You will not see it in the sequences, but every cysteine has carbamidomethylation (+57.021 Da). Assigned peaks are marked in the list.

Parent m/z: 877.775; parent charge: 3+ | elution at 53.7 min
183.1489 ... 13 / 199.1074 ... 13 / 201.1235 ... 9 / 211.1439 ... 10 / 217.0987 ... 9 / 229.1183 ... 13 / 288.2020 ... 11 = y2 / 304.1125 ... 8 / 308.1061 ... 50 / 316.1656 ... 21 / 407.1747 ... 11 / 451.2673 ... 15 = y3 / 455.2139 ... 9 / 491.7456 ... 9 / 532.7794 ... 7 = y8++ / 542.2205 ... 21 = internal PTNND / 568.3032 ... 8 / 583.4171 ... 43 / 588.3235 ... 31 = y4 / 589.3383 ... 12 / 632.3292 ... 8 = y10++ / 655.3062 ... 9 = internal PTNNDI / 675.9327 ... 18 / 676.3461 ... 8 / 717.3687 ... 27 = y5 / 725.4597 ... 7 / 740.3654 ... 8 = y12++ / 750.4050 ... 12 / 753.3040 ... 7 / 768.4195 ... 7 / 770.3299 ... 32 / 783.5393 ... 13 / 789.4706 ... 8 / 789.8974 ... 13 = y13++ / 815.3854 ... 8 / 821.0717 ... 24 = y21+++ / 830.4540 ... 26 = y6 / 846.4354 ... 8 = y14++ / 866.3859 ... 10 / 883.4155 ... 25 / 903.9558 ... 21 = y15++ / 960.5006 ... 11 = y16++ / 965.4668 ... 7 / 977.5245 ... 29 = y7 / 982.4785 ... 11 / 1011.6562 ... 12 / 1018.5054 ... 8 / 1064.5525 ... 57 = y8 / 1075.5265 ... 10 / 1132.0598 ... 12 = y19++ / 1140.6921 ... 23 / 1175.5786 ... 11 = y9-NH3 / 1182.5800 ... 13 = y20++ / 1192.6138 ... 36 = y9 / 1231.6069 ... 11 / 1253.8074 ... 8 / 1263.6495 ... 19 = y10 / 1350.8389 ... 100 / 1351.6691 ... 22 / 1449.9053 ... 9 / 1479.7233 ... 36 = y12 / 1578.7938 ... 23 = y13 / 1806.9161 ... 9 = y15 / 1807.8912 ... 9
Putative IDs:
- VAPTNNDIDIVESAQSFLEHYIR | almost certain, 99%
Mods: none; Molecular formula: C116H179N31O39; Monoisotopic mass: 2630.2976 Da; Cleavages seen: 17 of 22; Measured neutral mass: 2630.303 Da

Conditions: Sample species: Pocillopora acuta. The proteins had been digested by trypsin. Instrument and fragmentation method: Q Exactive HF, HCD.